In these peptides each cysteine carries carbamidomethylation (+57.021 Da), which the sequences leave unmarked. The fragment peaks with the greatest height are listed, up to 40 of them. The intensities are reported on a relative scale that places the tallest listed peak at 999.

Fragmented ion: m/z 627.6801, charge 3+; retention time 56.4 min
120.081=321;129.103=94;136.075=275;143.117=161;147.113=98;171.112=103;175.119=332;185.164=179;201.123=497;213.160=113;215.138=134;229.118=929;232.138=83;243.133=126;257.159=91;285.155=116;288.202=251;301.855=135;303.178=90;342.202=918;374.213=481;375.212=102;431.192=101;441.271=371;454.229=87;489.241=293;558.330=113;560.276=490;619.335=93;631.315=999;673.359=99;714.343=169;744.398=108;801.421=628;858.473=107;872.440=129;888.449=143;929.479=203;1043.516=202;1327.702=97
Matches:
* DLIVIGGGINGAGIAADAAGR | near certain
Elemental formula: C80H137N25O27 | Error: +3.7 ppm | Explained intensity: 73% | Precursor neutral mass: 1880.018 Da | Residues whose order the peaks leave open: D1-L2, I5-I9, G11-A12
Assigned peaks: 143.117 is internal-IG-CO; 171.112 is internal-IG; 175.119 is y_1; 185.164 is internal-IV-CO; 201.123 is a_2; 213.160 is internal-IV; 229.118 is b_2; 232.138 is y_2; 285.155 is internal-GIN; 303.178 is y_3; 342.202 is b_3; 374.213 is y_4; 441.271 is b_4; 489.241 is y_5; 560.276 is y_6; 631.315 is y_7; 744.398 is y_8; 801.421 is y_9; 929.479 is y_11; 1043.516 is y_12

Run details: The sample was digested using trypsin. The peptide ions were fragmented by HCD; the mass spectrometer was Q Exactive.